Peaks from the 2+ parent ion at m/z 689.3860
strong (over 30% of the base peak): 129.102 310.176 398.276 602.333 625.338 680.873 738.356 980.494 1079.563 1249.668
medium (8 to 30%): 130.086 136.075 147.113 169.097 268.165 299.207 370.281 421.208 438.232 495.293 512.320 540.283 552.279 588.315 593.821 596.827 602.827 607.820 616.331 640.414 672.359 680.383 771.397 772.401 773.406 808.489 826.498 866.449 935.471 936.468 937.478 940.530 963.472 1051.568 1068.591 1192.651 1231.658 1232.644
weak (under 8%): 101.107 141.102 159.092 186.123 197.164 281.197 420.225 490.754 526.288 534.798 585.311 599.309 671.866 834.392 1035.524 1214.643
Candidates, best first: {"KGLVNKWNQYK": "firm, 99%"}
Molecular formula: C64H100N18O16; Monoisotopic mass: 1376.7565 Da; Precursor error: +0.7 ppm; Measured neutral mass: 1376.757 Da
Fragment annotation:
680.873: precursor-NH3²⁺
980.494: y7
129.102: y1-H2O
625.338: y10²⁺
310.176: y2
738.356: y5
398.276: b4
1249.668: y10
1079.563: y8
1068.591: b9
680.383: precursor-H2O²⁺
147.113: y1
552.279: y4
866.449: y6
169.097: b2-NH3
370.281: a4
616.331: b10²⁺
640.414: b6
299.207: b3
607.820: b10-NH3²⁺
940.530: b8
1231.658: b10
495.293: b5-NH3
1232.644: y10-NH3
963.472: y7-NH3
596.827: y9²⁺
826.498: b7
512.320: b5
1051.568: b9-NH3
588.315: y9-NH3²⁺
136.075: imm Y
540.283: y8²⁺
421.208: y3-NH3
1192.651: y9
130.086: y1-NH3
438.232: y3
808.489: b7-H2O
186.123: b2
534.798: b9²⁺
101.107: a1
526.288: b9-NH3²⁺
159.092: imm W
420.225: y3-H2O
1214.643: b10-NH3
281.197: b3-H2O
490.754: y7²⁺

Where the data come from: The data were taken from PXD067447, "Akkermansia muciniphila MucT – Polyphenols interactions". Sample source (organism): Akkermansia muciniphila ATCC BAA-835. Sample conditions: strain: MucT (ATCC BAA-835); material: cells; medium: basal medium; treatment: vehicle control; time: 12 h. Digestion protease: trypsin. MS instrument: Orbitrap Exploris 480 | fragmentation: HCD.